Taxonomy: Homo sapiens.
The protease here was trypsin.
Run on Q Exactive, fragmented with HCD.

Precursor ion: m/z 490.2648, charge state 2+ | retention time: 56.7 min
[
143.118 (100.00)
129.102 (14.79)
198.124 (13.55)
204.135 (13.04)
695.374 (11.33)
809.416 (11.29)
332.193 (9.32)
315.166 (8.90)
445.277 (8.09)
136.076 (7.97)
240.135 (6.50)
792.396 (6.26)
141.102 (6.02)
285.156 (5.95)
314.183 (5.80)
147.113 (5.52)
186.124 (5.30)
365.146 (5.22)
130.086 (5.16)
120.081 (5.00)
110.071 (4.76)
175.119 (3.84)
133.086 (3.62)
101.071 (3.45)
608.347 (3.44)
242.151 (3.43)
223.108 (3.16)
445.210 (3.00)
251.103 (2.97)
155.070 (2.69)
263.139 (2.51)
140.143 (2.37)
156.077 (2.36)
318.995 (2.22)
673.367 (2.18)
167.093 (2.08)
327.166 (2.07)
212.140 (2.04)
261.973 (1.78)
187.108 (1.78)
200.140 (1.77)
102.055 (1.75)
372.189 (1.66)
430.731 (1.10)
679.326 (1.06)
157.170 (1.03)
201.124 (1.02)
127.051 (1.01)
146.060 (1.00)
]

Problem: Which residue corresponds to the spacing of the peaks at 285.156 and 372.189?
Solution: The gap equals 87.033 and corresponds to serine (S), which has a residue mass of 87.032.

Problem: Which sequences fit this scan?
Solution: (cam)-LNSYIQGK, high

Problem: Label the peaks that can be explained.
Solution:
101.071,Imm-Q
129.102,y(1)-18
130.086,y(1)-17
136.076,Imm-Y
143.118,a(1)
147.113,y(1)
186.124,y(2)-18
187.108,y(2)-17
204.135,y(2)
223.108,int(SY-28)
242.151,int(IQ)
251.103,int(SY)
285.156,b(2)
314.183,y(3)-18
315.166,y(3)-17
332.193,y(3)
365.146,int(NSY)
372.189,b(3)
445.277,y(4)
695.374,y(6)
792.396,y(7)-17
809.416,y(7)

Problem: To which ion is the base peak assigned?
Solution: The ion at m/z 143.118 is a(1), corresponding to the first residue (L), charge 1+, minus CO.

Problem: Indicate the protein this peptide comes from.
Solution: Heme-binding protein 2 (HEBP2, Q9Y5Z4), residues 69 to 76.

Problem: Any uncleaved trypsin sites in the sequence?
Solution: Count: 0.

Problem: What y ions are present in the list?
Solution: y1, y2, y3, y4, y6 and y7.